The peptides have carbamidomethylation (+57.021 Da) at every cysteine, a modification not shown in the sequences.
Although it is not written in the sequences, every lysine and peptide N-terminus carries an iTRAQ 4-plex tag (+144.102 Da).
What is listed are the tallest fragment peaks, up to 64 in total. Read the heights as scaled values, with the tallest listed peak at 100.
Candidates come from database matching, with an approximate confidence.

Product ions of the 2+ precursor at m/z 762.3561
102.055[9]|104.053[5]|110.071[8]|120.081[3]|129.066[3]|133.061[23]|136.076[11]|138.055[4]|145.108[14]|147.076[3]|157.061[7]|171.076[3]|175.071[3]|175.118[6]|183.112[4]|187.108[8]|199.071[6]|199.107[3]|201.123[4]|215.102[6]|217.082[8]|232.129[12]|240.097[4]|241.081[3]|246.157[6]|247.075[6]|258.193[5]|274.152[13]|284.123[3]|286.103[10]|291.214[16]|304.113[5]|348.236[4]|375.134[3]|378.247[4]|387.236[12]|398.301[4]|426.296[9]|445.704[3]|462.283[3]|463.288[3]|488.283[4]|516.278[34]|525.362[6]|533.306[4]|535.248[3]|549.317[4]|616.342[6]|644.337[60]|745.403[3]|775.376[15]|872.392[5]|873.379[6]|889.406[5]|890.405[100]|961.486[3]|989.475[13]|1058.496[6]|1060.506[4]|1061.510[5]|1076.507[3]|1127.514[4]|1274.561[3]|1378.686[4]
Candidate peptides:
  ELEQMDVSSEVN (confidence 0.99)
Modifications: only the fixed ones; Molecular formula: C59[13C]3H102N15[15N]O26S; Theoretical neutral mass: 1522.6943 Da; Error: +2.2 ppm; Source protein: Excitatory amino acid transporter 3 (Slc1a1, P51906); Organism: Mus musculus; Residues whose order the peaks leave open: S9-E10
Matched peaks: [(133.061, "y1"), (232.129, "y2"), (274.152, "b1"), (387.236, "b2"), (516.278, "b3"), (644.337, "b4"), (775.376, "b5"), (890.405, "b6"), (989.475, "b7"), (1076.507, "b8"), (215.102, "y2-NH3"), (872.392, "b6-H2O"), (873.379, "b6-NH3"), (1058.496, "b8-H2O"), (1274.561, "b10-H2O"), (246.157, "a1"), (488.283, "a3"), (616.342, "a4"), (147.076, "internal SS-CO"), (157.061, "internal SS-H2O"), (175.071, "internal SS"), (187.108, "internal VS"), (199.071, "internal SE-H2O"), (217.082, "internal SE"), (247.075, "internal MD"), (286.103, "internal SSE-H2O"), (304.113, "internal SSE"), (375.134, "internal QMD"), (102.055, "imm E"), (104.053, "imm M"), (145.108, "intact tag")]

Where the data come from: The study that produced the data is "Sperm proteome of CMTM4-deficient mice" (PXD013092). Species sampled: Mus musculus. Experimental condition: material: sperm; itraq mix: Cmtm4 knockout and wild type. The proteins were cleaved with trypsin. Acquisition was done on Q Exactive.